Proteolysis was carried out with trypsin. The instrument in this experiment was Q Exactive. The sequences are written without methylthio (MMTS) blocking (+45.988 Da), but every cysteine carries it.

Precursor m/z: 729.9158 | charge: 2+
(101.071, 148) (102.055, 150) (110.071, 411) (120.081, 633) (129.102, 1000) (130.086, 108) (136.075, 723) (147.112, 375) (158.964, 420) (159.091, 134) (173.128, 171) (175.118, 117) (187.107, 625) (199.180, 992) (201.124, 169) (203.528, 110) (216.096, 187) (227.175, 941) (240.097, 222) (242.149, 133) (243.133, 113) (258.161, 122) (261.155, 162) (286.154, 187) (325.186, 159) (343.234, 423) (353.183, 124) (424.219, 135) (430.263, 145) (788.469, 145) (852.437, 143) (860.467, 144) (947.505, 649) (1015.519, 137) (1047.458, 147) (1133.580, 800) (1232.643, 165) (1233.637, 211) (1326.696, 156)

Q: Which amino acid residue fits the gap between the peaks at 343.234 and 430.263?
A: For a gap of 87.029, the match is serine (S), with residue mass 87.032.

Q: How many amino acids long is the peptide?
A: 13 residues in total.

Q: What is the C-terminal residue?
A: K, that is, lysine.

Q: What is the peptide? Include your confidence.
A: LIVWSTESLSPVK
Est. probability: 99%

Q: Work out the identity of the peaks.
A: 147.112 (y1); 343.234 (y3); 430.263 (y4); 860.467 (y8); 947.505 (y9); 1133.580 (y10); 1232.643 (y11); 227.175 (b2); 129.102 (y1-H2O); 130.086 (y1-NH3); 199.180 (a2); 173.128 (internal SL-CO); 201.124 (internal SL); 258.161 (internal VW-CO); 286.154 (internal VW); 102.055 (immonium E); 159.091 (immonium W); 1233.637 (y11 iso1)

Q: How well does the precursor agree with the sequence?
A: Calculated m/z: 729.9138; error: +2.8 ppm.

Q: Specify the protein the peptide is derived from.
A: Ribosomal RNA-processing protein 9 (RRP9, Q06506), residues 260 to 272.

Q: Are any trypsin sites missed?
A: Missed sites: 0.